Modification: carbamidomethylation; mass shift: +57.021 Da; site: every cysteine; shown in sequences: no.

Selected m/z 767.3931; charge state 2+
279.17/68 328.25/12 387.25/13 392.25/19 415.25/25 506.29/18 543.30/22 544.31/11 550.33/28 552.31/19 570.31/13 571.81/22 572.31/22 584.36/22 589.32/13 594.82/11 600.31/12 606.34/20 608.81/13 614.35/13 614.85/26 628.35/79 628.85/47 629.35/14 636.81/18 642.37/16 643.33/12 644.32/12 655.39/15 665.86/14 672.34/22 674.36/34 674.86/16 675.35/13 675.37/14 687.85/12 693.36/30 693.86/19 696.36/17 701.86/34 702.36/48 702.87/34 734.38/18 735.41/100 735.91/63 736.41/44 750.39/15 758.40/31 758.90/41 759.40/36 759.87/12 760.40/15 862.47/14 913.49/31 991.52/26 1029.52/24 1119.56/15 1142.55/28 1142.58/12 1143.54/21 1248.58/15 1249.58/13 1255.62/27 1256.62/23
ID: SVVEQEKLDNLM(+15.99)L
Probability: 99%
Mods: oxidation on M12
Calculated monoisotopic mass: 1532.7756 Da
Precursor error: -2.6 ppm
Cleavages seen: 11 of 12
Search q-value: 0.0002
Observed mass: 1532.772 Da
Fragment ions: b11 2+ 628.35, y2 279.17, y11 2+ 674.36, b12 2+ 701.86, parent-H2O 2+ 758.40, b8 913.49, b10 1142.55, b11 1255.62, y8 991.52, b4 415.25, b11 iso1 1256.62, b6 672.34, b5 543.30, y3 392.25, y4 506.29, y6 734.38, y9 1119.56, y10 1248.58, b6-NH3 655.39, y7 862.47, y10 iso1 1249.58, a4 387.25, a6 644.32

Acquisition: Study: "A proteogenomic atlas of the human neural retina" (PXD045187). The specimen is from Homo sapiens. The sample: material: neural retina; clinical group: healthy (no visual impairment). The sample was digested using chymotrypsin. Instrument for these spectra: timsTOF Pro 2. The fragment scans are low resolution (about ±0.5 m/z).